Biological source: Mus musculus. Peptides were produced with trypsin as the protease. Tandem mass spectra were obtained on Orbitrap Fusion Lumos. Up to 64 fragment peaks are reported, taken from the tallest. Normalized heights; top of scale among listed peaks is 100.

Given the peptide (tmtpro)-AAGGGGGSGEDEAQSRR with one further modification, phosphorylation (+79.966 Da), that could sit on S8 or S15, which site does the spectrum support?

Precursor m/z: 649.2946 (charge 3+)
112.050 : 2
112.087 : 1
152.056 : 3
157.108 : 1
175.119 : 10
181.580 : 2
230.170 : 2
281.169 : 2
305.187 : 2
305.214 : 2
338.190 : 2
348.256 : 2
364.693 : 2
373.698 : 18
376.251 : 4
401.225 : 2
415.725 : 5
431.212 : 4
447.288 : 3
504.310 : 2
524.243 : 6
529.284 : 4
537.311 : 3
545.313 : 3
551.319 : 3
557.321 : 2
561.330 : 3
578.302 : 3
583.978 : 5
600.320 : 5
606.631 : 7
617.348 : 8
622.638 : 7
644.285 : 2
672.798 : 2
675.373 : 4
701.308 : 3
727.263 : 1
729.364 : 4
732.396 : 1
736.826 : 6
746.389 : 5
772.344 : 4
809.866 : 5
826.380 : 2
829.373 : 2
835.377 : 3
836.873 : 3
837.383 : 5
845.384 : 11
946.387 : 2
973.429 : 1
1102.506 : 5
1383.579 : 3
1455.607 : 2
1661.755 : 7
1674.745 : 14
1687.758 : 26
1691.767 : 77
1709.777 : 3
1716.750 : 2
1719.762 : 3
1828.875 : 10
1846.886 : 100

The modification is placed on S8, which gives (tmtpro)-AAGGGGGS(ph)GEDEAQSRR. The modification must be on S8, not on S15, to fit y6++ at 373.698, y9++ at 524.243 and y5 at 617.348.

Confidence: 99%
Peak assignments:
112.087 imm. R-NH3
157.108 y1-H2O
175.119 y1
305.214 intact tag
348.256 a1
364.693 y6-H2O++
373.698 y6++
376.251 b1
401.225 y3-NH3
431.212 y7++
447.288 b2
504.310 b3
524.243 y9++
529.284 y4-NH3
561.330 b4
600.320 y5-NH3
617.348 y5
644.285 y13-H3PO4++
672.798 y14-H3PO4++
675.373 b6
701.308 y15-H3PO4++
729.364 y6-NH3
732.396 b7
736.826 y16-H3PO4++
746.389 y6
973.429 y8-NH3
1102.506 b11-H3PO4